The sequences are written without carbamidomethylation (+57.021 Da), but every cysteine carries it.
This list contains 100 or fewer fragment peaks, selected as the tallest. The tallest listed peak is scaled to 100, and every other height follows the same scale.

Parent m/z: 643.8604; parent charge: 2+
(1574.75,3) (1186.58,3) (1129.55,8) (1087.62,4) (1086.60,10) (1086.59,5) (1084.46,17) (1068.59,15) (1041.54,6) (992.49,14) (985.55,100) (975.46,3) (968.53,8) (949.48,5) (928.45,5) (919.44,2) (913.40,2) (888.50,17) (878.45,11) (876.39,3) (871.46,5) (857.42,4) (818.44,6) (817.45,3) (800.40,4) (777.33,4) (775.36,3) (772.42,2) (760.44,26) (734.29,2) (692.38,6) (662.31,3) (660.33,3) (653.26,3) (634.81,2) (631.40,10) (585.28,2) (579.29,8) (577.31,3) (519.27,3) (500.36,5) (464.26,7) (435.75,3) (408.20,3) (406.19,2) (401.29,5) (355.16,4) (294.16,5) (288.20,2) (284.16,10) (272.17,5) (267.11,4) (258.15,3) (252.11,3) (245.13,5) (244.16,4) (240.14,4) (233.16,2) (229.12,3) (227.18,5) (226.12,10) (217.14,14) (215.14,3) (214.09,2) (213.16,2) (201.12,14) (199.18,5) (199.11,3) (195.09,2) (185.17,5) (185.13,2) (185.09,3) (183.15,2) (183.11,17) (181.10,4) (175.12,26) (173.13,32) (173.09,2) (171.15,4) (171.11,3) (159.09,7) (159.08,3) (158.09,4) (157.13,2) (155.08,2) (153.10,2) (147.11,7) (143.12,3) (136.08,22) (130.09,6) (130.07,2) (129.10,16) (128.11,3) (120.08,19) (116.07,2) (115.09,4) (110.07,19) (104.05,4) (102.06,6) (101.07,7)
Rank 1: VTTPQEMVLIR
Assignment confidence: 99%
PTMs: none | Theoretical neutral mass: 1285.7064 Da | Bonds covered: 9 of 10 | Measured neutral mass: 1285.706 Da | Residues whose order the peaks leave open: V1-T2
Fragment assignments:
imm Q: 101.07
imm E: 102.06
imm M: 104.05
y1-NH3: 158.09
int. TP-CO: 171.11
a2: 173.13
y1: 175.12
int. TP-H2O: 181.10
b2-H2O: 183.11
int. VL-CO: 185.17
int. TP: 199.11
int. LI-CO: 199.18
b2: 201.12
int. VL: 213.16
int. PQ: 226.12
int. LI: 227.18
b3-H2O: 284.16
y2: 288.20
int. PQE: 355.16
y3: 401.29
y7-H2O++: 435.75
y4: 500.36
y5: 631.40
y6: 760.44
y7: 888.50
y8-NH3: 968.53
y8: 985.55
y9-H2O: 1068.59
y9: 1086.60

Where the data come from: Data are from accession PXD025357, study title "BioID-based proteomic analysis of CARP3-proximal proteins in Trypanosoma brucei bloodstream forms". The sample was taken from Trypanosoma brucei. The sample: material: cells; time: bloodstream form. The digest was prepared with trypsin. These spectra were measured on Q Exactive. Processing: isotope clusters collapsed and converted to charge 1; other peaks left as measured.